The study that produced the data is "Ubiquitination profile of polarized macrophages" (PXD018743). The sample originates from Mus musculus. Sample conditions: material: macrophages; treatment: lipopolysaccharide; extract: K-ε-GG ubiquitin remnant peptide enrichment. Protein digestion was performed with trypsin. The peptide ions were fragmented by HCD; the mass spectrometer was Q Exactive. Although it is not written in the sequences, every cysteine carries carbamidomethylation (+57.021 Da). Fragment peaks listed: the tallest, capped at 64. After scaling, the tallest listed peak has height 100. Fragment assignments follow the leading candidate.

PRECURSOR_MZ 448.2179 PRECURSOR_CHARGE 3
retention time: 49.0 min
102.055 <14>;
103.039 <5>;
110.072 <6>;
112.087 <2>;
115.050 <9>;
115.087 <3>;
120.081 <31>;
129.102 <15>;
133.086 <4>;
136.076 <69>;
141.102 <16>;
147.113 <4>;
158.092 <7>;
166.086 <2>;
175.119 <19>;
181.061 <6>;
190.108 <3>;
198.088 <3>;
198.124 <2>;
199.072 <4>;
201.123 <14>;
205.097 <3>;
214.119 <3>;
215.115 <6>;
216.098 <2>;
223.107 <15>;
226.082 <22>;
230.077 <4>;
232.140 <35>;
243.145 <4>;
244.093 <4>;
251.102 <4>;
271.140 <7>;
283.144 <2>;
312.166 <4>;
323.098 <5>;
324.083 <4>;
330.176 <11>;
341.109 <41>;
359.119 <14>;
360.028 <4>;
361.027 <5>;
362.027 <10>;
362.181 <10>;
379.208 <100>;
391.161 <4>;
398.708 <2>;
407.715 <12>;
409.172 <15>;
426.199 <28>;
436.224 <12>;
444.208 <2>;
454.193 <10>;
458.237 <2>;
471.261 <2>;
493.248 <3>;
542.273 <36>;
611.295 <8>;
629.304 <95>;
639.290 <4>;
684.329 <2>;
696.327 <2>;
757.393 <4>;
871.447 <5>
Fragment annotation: 102.055 a1; 112.087 imm(R-NH3); 120.081 imm(F); 136.076 imm(Y); 158.092 y1-NH3; 175.119 y1; 190.108 y3++; 205.097 int(FG); 215.115 y2-NH3; 216.098 a2; 223.107 int(SY-CO); 226.082 b2-H2O; 230.077 int(ND); 232.140 y2; 244.093 b2; 251.102 int(SY); 312.166 int(K[+114.0429]S-H2O); 330.176 int(K[+114.0429]S); 341.109 b3-H2O; 359.119 b3; 362.181 y3-NH3; 379.208 y3; 436.224 y6++; 454.193 b4-H2O; 542.273 y4; 611.295 y5-H2O; 629.304 y5; 696.327 b5-H2O; 871.447 y6
Suggested sequence: ENDIK[+114.0429]SYFGR
Match probability: 0.99
Modified residues: a diglycine remnant of ubiquitin on K5 | Theoretical neutral mass: 1341.6313 Da | Intensity explained: 73% | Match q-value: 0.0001 | From protein: Flap endonuclease 1 (Fen1, P39749) | Position in protein: 20-29